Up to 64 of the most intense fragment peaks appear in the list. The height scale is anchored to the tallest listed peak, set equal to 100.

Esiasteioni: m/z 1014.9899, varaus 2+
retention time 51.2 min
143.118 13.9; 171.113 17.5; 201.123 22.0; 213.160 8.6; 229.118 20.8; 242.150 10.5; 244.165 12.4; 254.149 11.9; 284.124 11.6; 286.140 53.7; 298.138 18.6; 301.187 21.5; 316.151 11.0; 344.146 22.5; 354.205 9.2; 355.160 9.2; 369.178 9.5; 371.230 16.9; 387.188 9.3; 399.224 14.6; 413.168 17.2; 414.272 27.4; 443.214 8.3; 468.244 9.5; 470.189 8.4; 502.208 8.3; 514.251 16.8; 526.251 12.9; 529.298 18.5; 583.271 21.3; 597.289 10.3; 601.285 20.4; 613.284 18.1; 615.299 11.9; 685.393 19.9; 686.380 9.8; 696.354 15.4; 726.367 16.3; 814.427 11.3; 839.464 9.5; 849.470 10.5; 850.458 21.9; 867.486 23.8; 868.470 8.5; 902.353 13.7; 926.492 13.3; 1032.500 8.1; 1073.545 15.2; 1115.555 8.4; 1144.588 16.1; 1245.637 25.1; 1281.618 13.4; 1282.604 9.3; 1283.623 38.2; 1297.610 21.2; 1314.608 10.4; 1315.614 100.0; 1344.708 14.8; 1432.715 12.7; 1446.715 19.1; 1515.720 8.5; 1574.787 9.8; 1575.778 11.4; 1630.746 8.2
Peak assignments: 244.165: y2 +PK, 301.187: y3 +G, 1515.720: y14, 1630.746: y15 +D, 229.118: b2 +DL, 286.140: b3 +G, 399.224: b4 +L, 514.251: b5 +D, 201.123: a2, 371.230: a4
Ranking:
1. DLGLDYVVNEGDGAFYGPK (fair, 65%)
Neutral mass: 2027.965 Da

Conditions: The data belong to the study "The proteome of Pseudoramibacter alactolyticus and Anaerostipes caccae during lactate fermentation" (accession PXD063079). Species in the dataset: Anaerostipes caccae and Pseudoramibacter alactolyticus. Sample details: material: cells; time: mid-exponential phase. The digesting enzyme was trypsin. Note that the data were acquired on Q Exactive with HCD fragmentation.